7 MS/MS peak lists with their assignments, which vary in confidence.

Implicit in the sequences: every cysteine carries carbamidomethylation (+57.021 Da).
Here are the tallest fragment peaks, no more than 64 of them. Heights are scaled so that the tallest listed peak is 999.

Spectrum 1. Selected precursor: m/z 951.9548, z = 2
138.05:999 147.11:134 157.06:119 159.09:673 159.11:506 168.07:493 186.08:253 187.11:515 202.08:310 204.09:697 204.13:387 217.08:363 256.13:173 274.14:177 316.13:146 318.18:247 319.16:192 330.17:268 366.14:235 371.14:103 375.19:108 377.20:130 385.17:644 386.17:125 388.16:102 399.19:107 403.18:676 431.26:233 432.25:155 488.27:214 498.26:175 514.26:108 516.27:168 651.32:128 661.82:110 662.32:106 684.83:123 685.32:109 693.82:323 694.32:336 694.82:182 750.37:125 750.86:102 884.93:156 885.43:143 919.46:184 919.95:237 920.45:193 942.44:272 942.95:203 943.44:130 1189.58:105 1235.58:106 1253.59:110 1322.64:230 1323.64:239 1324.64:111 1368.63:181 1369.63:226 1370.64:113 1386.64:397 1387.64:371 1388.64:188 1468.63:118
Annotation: nothing assigned
Ranking: not identified

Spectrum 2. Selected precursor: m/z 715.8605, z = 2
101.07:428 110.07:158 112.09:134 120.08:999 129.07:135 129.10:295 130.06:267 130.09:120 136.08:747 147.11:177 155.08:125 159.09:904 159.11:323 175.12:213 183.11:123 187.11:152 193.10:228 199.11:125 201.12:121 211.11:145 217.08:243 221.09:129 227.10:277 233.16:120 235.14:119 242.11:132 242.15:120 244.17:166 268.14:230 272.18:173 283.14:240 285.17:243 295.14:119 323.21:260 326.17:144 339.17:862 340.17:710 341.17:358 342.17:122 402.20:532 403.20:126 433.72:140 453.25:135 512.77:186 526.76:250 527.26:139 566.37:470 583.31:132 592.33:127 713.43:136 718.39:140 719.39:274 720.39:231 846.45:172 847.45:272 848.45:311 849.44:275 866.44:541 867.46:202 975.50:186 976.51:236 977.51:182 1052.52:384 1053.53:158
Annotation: nothing assigned
Ranking: unassigned

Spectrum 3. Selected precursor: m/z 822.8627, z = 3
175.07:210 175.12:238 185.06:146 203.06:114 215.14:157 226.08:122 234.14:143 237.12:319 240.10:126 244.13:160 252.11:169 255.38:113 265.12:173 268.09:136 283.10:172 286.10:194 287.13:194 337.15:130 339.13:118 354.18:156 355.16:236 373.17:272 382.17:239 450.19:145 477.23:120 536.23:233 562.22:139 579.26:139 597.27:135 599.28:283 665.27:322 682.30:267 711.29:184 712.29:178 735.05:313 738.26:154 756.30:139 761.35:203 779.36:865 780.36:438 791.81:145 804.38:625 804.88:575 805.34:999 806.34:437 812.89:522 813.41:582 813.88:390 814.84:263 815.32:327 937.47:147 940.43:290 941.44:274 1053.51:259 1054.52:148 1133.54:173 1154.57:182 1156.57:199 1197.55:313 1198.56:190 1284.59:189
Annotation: nothing assigned
Ranking: unassigned

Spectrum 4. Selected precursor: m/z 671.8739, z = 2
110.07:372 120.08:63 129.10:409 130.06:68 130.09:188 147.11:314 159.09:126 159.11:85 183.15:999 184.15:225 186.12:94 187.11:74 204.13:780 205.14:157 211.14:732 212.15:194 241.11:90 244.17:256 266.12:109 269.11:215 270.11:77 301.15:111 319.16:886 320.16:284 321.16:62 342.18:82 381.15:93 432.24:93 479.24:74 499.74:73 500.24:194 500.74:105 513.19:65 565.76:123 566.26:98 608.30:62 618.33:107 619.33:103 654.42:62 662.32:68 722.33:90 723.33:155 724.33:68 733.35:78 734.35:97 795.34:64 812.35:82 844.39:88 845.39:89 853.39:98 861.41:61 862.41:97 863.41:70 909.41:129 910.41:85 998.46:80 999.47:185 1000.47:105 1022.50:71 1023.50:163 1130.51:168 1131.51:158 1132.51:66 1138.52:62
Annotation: nothing assigned
Ranking: no peptide assigned

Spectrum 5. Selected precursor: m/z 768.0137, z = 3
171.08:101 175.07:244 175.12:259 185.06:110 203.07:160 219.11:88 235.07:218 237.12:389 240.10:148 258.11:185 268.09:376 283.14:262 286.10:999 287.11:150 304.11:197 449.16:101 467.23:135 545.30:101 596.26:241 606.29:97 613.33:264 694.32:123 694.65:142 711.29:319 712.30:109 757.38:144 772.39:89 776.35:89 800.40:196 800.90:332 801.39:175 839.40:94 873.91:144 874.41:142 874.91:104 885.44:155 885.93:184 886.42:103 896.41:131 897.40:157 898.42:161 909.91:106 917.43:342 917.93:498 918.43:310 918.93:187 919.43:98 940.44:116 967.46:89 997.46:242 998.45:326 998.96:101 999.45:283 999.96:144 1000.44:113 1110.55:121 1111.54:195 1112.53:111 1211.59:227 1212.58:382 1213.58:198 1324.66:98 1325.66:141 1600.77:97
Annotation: nothing assigned
Ranking: no confident match

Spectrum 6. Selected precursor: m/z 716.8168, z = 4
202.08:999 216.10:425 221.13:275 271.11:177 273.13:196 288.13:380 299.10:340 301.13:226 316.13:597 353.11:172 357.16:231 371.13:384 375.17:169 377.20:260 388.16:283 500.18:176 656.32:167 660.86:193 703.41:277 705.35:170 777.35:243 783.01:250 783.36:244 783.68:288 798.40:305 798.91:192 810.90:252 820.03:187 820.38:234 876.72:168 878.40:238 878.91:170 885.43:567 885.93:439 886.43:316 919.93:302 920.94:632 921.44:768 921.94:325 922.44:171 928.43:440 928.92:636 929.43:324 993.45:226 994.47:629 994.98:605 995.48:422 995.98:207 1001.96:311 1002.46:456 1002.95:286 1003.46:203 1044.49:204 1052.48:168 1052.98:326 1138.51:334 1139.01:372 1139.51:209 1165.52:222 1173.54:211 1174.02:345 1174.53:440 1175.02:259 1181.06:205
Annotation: nothing assigned
Ranking: no peptide assigned

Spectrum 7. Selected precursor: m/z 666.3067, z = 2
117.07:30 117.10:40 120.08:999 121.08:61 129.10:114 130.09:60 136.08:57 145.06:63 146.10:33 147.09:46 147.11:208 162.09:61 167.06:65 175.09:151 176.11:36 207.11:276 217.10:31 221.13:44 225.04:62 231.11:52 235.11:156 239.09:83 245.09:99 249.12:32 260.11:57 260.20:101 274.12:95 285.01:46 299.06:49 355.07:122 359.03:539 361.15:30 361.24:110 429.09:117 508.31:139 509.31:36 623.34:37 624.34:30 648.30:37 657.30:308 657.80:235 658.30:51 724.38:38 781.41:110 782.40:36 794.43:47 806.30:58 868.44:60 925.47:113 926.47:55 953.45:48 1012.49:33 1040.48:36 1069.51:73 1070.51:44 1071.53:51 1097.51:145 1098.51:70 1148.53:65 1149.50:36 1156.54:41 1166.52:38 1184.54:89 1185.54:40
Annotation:
657.30 → prec-H2O++
207.11 → a2+
147.11 → y1+
235.11 → b2+
1097.51 → y10+
129.10 → y1-H2O+
925.47 → y8+
781.41 → y6+
260.20 → y2+
274.12 → b3-H2O+
1098.51 → y10+ iso1
868.44 → y7+
926.47 → y8+ iso1
782.40 → y6+ iso1
1040.48 → y9+
217.10 → b2-H2O+
Ranking: {"SM[Oxidation]GDGSALRT[Phospho]IK": "75%", "SM[Oxidation]GDGS[Phospho]ALRTIK": "25%"}
Positional isomers that this scan does not fully resolve.
From protein: Semaphorin-6D (SEMA6D, Q8NFY4)

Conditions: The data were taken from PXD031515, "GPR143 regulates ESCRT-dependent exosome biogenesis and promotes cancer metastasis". The sample originates from Homo sapiens. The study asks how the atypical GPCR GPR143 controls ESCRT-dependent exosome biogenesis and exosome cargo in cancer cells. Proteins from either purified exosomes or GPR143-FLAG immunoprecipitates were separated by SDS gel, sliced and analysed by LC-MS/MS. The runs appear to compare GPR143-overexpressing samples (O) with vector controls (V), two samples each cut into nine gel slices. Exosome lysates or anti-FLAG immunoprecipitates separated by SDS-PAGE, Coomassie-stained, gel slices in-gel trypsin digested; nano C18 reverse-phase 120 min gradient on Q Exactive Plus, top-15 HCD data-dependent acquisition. Fragment masses are of low resolution, good to about 0.5 m/z.